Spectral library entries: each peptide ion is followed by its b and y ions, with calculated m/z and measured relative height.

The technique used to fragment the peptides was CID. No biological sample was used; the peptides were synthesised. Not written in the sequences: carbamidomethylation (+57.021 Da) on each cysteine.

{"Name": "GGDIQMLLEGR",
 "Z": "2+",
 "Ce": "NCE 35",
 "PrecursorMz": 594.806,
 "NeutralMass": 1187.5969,
 "masses": [175.12, 230.08, 232.14, 294.18, 343.16, 361.18, 423.73, 471.22, 474.27, 480.27, 566.29, 587.35, 602.26, 715.34, 718.39, 828.43, 846.45, 957.47, 959.53, 1014.49, 1074.56],
 "heights": [25, 104, 352, 5, 290, 839, 24, 341, 999, 117, 143, 552, 108, 609, 846, 656, 914, 403, 47, 53, 5],
 "label": ["y1", "b3", "y2", "y5++", "b4", "y3", "y7++", "b5", "y4", "y8++", "y10++", "y5", "b6", "b7", "y6", "b8", "y7", "b9", "y8", "b10", "y9"]}

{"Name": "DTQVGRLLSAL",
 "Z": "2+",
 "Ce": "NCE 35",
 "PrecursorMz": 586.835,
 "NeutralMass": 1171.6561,
 "masses": [203.14, 217.08, 290.17, 329.17, 336.72, 345.14, 365.23, 403.26, 442.25, 444.21, 478.80, 485.77, 501.23, 516.34, 521.29, 529.32, 657.33, 672.44, 729.46, 770.42, 828.53, 883.50, 956.59, 970.53, 1041.57, 1057.64],
 "heights": [87, 13, 283, 4, 1, 82, 1, 58, 39, 158, 103, 75, 15, 53, 817, 78, 78, 30, 418, 131, 161, 999, 22, 267, 96, 1],
 "label": ["y2", "b2", "y3", "b6++", "y6++", "b3", "y7++", "y4", "b8++", "b4", "y9++", "b9++", "b5", "y5", "b10++", "y10++", "b6", "y6", "y7", "b7", "y8", "b8", "y9", "b9", "b10", "y10"]}

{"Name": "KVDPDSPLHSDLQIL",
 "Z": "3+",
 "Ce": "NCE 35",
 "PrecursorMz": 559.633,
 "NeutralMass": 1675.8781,
 "masses": [172.10, 228.17, 245.19, 278.14, 321.66, 343.20, 370.18, 373.24, 413.23, 440.25, 486.33, 495.26, 518.30, 555.28, 596.29, 601.36, 619.32, 642.31, 652.83, 667.85, 688.39, 716.86, 725.36, 739.36, 773.40, 825.45, 852.45, 938.53, 989.51, 1035.58, 1191.56, 1304.65, 1334.70],
 "heights": [1, 2, 46, 1, 1, 4, 2, 6, 3, 2, 6, 18, 7, 1, 6, 2, 3, 2, 19, 7, 7, 440, 6, 5, 999, 1, 1, 1, 3, 1, 1, 1, 1],
 "label": ["b3++", "b2", "y2", "b5++", "b6++", "b3", "b7++", "y3", "y7++", "b4", "y4", "b9++", "y9++", "b5", "b11++", "y5", "y11++", "b6", "b12++", "y12++", "y6", "b13++", "y13++", "b7", "b14++", "y7", "b8", "y8", "b9", "y9", "b11", "b12", "y12"]}

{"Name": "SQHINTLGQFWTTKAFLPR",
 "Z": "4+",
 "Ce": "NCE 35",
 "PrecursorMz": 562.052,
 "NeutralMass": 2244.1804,
 "masses": [175.12, 177.08, 193.13, 216.10, 244.49, 266.67, 272.17, 290.65, 302.18, 311.86, 341.17, 353.16, 366.23, 373.88, 385.26, 397.71, 416.76, 422.90, 426.22, 466.24, 467.28, 484.60, 490.25, 522.29, 532.32, 548.28, 555.98, 571.96, 580.28, 593.99, 603.36, 633.85, 656.83, 658.68, 681.33, 691.03, 697.88, 707.35, 720.06, 726.39, 731.46, 757.87, 782.94, 794.42, 821.92, 832.50, 833.46, 851.44, 857.44, 890.48, 930.97, 933.55, 947.02, 979.50, 987.52, 1126.56, 1266.70, 1312.64, 1413.69],
 "heights": [3, 1, 1, 5, 2, 3, 11, 3, 3, 1, 17, 8, 26, 8, 34, 136, 11, 31, 23, 44, 49, 88, 37, 38, 30, 21, 5, 10, 19, 6, 31, 187, 10, 6, 62, 2, 114, 3, 9, 999, 5, 4, 45, 43, 3, 10, 21, 11, 15, 1, 3, 2, 1, 7, 1, 2, 1, 1, 1],
 "label": ["y1", "b3++", "y3++", "b2", "y6+++", "y4++", "y2", "b5++", "y5++", "y8+++", "b6++", "b3", "y6++", "y9+++", "y3", "b7++", "y7++", "y10+++", "b8++", "b4", "y8++", "y12+++", "b9++", "y13+++", "y4", "b14+++", "y14+++", "b15+++", "b5", "y15+++", "y5", "y10++", "b11++", "b17+++", "b6", "b18+++", "y11++", "b12++", "y18+++", "y12++", "y6", "b13++", "y13++", "b7", "b14++", "y7", "y14++", "b8", "b15++", "y15++", "b16++", "y8", "y16++", "b9", "b17++", "b10", "y10", "b11", "b12"]}